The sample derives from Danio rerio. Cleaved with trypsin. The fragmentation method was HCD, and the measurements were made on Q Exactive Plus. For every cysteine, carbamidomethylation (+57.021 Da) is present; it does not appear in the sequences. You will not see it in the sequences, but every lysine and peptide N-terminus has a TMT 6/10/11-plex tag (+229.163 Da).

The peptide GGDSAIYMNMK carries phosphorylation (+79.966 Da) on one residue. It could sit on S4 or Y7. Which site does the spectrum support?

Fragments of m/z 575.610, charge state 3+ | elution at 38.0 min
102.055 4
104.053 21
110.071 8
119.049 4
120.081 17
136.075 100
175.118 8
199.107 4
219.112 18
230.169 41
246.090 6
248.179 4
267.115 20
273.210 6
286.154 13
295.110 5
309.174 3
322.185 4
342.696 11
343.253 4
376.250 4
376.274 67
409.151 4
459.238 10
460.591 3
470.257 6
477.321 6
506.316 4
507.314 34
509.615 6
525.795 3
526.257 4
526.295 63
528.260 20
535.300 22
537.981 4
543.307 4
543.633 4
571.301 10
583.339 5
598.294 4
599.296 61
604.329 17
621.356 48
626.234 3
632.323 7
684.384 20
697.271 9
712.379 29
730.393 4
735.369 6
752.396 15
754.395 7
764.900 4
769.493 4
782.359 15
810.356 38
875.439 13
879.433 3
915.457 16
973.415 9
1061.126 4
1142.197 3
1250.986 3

b_5 at 697.271, b_6 at 810.356 and y_5 at 915.457: consistent with S4, not with Y7. Modification site S4, peptide GGDS[+79.9663]AIYMNMK.

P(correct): 0.99
Assignments:
- 376.274: y_1
- 507.314: y_2
- 621.356: y_3
- 752.396: y_4
- 915.457: y_5
- 459.238: b_3
- 626.234: b_4
- 697.271: b_5
- 810.356: b_6
- 973.415: b_7
- 604.329: y_3-NH3
- 735.369: y_4-NH3
- 528.260: b_4-H3PO4
- 599.296: b_5-H3PO4
- 712.379: b_6-H3PO4
- 875.439: b_7-H3PO4
- 782.359: a_6
- 246.090: internal MN
- 267.115: internal YM-CO
- 295.110: internal YM
- 409.151: internal YMN
- 104.053: immonium M
- 136.075: immonium Y
- 230.169: tag ion